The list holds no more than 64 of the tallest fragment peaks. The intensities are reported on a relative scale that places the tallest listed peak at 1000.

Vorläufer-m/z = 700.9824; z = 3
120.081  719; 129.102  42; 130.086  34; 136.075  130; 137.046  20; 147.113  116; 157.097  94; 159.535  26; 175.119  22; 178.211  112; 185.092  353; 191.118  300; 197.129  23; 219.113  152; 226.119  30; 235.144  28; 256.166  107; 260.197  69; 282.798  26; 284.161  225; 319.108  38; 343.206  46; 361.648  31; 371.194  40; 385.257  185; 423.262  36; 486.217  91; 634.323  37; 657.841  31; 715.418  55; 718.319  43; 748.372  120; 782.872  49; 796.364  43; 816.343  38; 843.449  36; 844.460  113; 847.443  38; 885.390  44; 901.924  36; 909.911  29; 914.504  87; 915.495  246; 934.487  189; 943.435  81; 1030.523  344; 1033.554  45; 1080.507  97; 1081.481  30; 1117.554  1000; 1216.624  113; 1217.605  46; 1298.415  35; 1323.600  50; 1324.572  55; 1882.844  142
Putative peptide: FANGM(+15.99)LQDQHFDEEYIK - very high, 99%
Elemental formula: C93H133N23O31S
Theoretical neutral mass: 2099.9259 Da
Precursor mass error: -0.2 ppm
Share of listed intensity explained: 33%
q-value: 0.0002
Protein match: Spectrin beta chain, non-erythrocytic 1 isoform X1 (LOC113507246, A0A7E5WZP3)
Position in protein: 2757-2773
Explained peaks:
147.113,y1
260.197,y2
423.262,y3
796.364,y6
943.435,y7
1080.507,y8
1323.600,y10
782.872,y12^2
1882.844,y15
219.113,b2
129.102,y1-H2O
130.086,y1-NH3
191.118,a2
319.108,int. NGM(+15.99)
120.081,F immonium
136.075,Y immonium

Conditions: The study's record names Spodoptera frugiperda and Trichoplusia ni. Conditions of this sample: strain: High Five; material: cells; extract: tryptic peptides, high pH reversed-phase prefractionated; method: MaxQuant Andromeda peak list, HCD FTMS. For digestion, trypsin was used. The software merged each recognised isotope cluster into one peak at charge 1.